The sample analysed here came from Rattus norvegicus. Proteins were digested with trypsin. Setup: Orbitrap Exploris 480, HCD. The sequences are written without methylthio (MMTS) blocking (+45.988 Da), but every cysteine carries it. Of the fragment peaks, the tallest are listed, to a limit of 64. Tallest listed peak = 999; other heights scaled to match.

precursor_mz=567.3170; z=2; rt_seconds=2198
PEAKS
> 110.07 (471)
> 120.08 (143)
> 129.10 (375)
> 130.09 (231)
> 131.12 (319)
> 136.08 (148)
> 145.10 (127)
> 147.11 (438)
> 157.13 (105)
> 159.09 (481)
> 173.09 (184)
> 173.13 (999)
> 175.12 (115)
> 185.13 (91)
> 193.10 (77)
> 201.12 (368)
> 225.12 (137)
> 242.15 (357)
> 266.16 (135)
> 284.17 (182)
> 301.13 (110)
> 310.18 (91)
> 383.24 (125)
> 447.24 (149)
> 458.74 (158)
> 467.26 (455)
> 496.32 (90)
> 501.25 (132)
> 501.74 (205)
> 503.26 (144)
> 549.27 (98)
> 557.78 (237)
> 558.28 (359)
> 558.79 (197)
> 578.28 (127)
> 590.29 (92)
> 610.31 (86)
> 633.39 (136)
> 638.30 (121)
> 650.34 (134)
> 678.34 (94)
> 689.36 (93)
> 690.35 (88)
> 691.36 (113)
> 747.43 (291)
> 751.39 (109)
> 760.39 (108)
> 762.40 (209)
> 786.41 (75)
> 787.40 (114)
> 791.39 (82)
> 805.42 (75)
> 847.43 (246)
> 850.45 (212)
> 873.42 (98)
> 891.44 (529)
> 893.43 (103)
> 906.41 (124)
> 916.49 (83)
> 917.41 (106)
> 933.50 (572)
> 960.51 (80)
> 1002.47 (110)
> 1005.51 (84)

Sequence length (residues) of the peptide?
Peptide length = 9 residues.

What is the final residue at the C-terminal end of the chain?
It is lysine (K).

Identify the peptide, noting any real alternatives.
SIWNHIVHK
Match confidence: confident, 99%

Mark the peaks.
  110.07 immonium H
  129.10 y1-H2O
  130.09 y1-NH3
  147.11 y1
  159.09 immonium W
  173.13 a2
  201.12 b2
  266.16 y2-H2O
  284.17 y2
  301.13 internal-WN
  383.24 y3
  458.74 y7-NH3^2
  467.26 y7^2
  496.32 y4
  501.25 b4
  558.79 precursor-NH3^2
  610.31 a5
  633.39 y5
  638.30 b5
  747.43 y6
  751.39 b6
  850.45 b7
  916.49 y7-NH3
  933.50 y7

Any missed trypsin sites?
Missed sites: 0.

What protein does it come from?
Acyl-CoA 6-desaturase (Fads2, Q9Z122), residues 191 to 199.